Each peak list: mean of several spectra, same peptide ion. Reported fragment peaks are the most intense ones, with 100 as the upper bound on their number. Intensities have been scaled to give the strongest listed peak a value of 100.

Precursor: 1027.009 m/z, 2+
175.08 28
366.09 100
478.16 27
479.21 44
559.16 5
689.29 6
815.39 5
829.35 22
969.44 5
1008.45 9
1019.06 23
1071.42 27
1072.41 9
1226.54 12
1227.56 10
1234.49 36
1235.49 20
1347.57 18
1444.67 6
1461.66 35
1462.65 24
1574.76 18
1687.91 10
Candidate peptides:
- VHELLNLYNQHDVSTDR - 98%
Modified residues: none; Explained intensity: 88%; Order taken from the database: V1-E3, N9-Q10, H11-V13, S14-D16
Fragment ions: y1 175.08 | b3 366.09 | y4 478.16 | b4 479.21 | y5-H2O 559.16 | b6-NH3 689.29 | y7 829.35 | y16-NH3^2 969.44 | y9 1071.42 | y9 isotope 1072.41 | y10 1234.49 | y10 isotope 1235.49 | y11 1347.57 | y12-NH3 1444.67 | y12 1461.66 | y12 isotope 1462.65 | y13 1574.76 | y14 1687.91

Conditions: The biological source of the sample is Zea mays. MS/MS fragmentation: HCD. Fragment m/z values are accurate only to about 0.5.